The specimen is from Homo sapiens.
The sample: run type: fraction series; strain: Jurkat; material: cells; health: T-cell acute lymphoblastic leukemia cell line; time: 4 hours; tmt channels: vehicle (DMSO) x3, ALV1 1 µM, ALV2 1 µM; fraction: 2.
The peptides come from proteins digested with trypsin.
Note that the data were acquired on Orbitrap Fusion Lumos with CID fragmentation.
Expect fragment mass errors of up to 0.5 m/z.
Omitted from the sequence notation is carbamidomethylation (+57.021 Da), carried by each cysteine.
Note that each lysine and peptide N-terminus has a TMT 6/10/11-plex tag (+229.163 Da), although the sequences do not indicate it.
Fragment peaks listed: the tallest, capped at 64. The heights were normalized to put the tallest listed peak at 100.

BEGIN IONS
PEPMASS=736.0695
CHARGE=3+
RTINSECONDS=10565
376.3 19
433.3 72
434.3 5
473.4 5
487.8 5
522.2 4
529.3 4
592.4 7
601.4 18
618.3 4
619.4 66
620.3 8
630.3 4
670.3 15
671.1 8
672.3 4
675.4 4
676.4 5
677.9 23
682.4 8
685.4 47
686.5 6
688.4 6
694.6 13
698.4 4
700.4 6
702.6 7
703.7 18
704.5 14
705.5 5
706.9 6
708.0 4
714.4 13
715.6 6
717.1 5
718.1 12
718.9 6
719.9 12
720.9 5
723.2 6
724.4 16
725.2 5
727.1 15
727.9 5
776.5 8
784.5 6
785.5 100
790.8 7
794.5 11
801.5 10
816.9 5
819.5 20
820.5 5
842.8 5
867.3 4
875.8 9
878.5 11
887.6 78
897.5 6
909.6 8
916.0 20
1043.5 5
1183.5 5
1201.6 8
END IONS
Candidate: SIVGQEEAGTWSLWGK (confidence 0.99)
Modifications: only the fixed ones; Elemental formula: C95[13C]8H158N22[15N]2O29; Bond coverage: 8 of 15; Protein: Serine/threonine-protein kinase TAO2 (TAOK2, Q9UL54); Residues: 860-875; Taxon: Homo sapiens; Measured neutral mass: 2205.187 Da; Stretches of unproven order: S1-V3, G4-Q5, E7-T10, S12-L13
Labelled peaks: 376.3 (y1), 433.3 (y2), 434.3 (y2 isotope), 529.3 (b3), 601.4 (b10++ or y3-H2O), 619.4 (y3), 620.3 (y3 isotope), 682.4 (y10++), 685.4 (b11-H2O++), 694.6 (b11++), 714.4 (b5), 785.5 (b13-H2O++), 794.5 (b13++), 801.5 (y5-H2O), 819.5 (y5), 820.5 (y5 isotope), 878.5 (b14-H2O++), 887.6 (b14++), 916.0 (b15++), 1201.6 (b10)